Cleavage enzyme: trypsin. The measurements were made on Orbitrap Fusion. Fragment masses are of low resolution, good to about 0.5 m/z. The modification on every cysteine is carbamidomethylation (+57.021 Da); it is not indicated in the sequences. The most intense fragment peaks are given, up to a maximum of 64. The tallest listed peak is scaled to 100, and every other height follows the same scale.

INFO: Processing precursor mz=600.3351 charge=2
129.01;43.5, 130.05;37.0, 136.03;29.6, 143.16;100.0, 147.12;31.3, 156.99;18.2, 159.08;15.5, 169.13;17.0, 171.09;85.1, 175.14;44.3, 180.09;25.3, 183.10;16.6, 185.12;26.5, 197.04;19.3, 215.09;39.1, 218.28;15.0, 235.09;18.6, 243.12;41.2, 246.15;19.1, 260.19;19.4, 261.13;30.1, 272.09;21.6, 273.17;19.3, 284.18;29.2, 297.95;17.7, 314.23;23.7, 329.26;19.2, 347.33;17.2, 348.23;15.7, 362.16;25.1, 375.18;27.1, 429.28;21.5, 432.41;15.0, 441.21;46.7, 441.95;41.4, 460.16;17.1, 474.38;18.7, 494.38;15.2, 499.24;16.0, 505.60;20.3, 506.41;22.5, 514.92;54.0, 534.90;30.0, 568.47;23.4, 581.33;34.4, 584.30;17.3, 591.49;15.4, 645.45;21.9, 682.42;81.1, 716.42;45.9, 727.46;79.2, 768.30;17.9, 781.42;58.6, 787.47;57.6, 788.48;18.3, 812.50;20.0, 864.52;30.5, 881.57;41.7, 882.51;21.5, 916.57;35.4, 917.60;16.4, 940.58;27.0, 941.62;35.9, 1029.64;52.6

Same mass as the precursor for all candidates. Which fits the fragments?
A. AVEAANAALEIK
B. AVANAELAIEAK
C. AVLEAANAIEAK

Answer: C (AVLEAANAIEAK). b and y ions that find a matching peak: 7 for A, 7 for B and 12 for C.

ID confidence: confident
Matched peaks:
143.16: a2
147.12: y1
171.09: b2
218.28: y2
284.18: b3
347.33: y3
460.16: y4
591.49: prec-H2O^2
645.45: y6
716.42: y7
787.47: y8
788.48: y8 M+1
916.57: y9
917.60: y9 M+1
1029.64: y10